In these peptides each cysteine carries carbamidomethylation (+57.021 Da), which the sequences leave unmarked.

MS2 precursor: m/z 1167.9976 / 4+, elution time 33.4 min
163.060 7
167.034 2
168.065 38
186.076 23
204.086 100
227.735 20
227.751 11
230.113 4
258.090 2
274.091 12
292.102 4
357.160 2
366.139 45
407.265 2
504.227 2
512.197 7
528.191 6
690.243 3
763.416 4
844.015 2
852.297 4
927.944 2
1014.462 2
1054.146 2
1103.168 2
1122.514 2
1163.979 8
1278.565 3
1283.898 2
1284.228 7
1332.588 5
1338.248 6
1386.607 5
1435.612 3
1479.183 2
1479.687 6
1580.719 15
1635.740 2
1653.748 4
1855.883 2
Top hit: none found

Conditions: The protease here was trypsin. The spectra were recorded with HCD fragmentation.